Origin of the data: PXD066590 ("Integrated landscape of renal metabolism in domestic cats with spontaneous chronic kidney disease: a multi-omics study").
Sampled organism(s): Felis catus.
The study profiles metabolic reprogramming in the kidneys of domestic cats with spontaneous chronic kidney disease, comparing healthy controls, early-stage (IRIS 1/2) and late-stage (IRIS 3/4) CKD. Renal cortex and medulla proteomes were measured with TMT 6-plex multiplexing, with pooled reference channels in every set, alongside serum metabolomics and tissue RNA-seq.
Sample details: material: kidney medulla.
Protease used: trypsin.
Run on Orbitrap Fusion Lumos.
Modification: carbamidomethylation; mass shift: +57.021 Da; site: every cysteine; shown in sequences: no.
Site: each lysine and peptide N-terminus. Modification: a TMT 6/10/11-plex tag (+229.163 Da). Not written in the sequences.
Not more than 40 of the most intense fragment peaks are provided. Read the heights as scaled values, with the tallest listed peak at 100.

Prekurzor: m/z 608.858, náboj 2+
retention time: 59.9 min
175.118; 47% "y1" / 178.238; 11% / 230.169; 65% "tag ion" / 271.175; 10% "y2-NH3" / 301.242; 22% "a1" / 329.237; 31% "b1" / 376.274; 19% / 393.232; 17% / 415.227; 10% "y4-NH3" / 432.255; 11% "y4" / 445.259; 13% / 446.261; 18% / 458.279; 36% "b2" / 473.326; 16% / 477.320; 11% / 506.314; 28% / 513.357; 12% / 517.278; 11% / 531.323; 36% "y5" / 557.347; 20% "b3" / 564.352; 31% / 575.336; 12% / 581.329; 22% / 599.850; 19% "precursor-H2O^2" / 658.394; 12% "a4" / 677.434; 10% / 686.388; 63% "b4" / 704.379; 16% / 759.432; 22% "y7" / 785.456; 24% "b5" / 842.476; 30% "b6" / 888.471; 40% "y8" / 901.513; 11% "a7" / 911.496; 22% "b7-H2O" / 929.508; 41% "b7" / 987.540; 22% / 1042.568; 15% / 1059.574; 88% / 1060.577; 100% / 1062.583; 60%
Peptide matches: {"VEVEVGSLR": "very strong"}
Mods: only the fixed ones | Elemental formula: C50[13C]4H94N13[15N]O17 | Intensity explained: 52% | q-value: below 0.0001 | Protein: Nicotinate-nucleotide pyrophosphorylase [carboxylating] (QPRT, A0ABI8AAB2) | Residues: 203-211 | Organism: Felis catus